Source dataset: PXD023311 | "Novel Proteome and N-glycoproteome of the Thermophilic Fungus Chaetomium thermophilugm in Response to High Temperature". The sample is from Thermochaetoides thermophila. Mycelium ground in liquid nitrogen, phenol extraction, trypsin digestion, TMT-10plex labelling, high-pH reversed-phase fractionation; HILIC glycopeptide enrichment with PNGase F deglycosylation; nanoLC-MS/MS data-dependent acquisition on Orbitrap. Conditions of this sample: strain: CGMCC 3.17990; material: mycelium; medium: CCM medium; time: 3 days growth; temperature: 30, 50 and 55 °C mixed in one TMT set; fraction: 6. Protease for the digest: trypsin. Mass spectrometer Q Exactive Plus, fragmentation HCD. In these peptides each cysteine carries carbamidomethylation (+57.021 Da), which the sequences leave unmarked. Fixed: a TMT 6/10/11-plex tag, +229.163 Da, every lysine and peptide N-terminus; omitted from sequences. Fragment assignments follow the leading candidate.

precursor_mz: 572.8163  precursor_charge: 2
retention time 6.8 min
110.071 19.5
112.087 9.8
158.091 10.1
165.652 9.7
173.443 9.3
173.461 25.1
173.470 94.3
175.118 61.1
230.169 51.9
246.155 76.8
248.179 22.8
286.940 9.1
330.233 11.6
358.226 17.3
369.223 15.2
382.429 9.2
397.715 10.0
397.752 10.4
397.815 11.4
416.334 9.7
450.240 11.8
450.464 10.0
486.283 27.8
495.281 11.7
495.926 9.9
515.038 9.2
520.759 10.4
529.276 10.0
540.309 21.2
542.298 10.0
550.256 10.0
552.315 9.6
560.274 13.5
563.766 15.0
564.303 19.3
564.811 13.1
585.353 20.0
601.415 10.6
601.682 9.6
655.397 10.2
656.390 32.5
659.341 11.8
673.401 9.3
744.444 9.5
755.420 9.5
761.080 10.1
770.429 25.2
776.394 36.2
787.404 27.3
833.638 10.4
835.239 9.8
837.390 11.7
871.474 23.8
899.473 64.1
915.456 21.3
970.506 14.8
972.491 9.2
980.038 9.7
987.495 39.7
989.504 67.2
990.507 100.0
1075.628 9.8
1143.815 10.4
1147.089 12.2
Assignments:
y1 +R 175.12
y2 +A 246.16
y5 +ANE 560.27
y6 +V 659.34
y7 +Q 787.40
b1 +Q 358.23
b2 +Q 486.28
b3 +V 585.35
b4 +A 656.39
b5 +N 770.43
b6 +E 899.47
b7 +A 970.51
y1-NH3 158.09
a1 330.23
a6 871.47
prec-NH3^2 564.30
immonium R-NH3 112.09
whole tag 230.17
Candidates:
* QQVANEAR (confident, 99%)
PTMs: only the fixed ones | Elemental formula: C44[13C]4H82N15[15N]O16 | Calculated monoisotopic mass: 1143.6199 Da | Mass error: -1.6 ppm | Explained intensity: 39% | Bonds covered: 7 of 7 | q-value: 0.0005 | Protein's organism: Chaetomium thermophilum | Precursor neutral mass: 1143.618 Da